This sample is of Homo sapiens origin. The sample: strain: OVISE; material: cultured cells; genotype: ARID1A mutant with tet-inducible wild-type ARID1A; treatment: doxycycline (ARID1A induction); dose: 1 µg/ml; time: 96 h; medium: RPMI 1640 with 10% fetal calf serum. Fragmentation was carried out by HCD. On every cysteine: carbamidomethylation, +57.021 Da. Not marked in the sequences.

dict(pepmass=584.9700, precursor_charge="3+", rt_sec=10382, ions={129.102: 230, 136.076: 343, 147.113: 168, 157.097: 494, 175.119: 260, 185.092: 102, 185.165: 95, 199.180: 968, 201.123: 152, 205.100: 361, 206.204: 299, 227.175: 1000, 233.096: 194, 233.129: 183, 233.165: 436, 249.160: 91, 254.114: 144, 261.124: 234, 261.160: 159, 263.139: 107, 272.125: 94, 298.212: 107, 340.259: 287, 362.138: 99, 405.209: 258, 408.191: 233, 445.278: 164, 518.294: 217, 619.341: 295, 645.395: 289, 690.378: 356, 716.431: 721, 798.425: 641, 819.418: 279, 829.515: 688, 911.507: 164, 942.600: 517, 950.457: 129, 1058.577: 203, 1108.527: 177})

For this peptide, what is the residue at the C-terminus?
Arginine, R.

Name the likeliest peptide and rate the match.
1. IFPSSISAMEATITER: 0.99

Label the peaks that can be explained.
175.119 = y1 +R; 405.209 = y3 +TE; 518.294 = y4 +I; 619.341 = y5 +T; 690.378 = y6 +A; 819.418 = y7 +E; 950.457 = y8 +M; 1108.527 = y10 +SA; 261.160 = b2 +IF; 233.165 = a2; 254.114 = PSS-H2O internal; 272.125 = PSS internal

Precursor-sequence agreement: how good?
Error in ppm: +6.7 (calculated m/z 584.9661).

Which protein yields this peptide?
ER membrane protein complex subunit 1 (EMC1, Q8N766), residues 839 to 854.

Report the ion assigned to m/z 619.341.
The peak at m/z 619.341 is y5: the last 5 residues (TITER), charge 1+.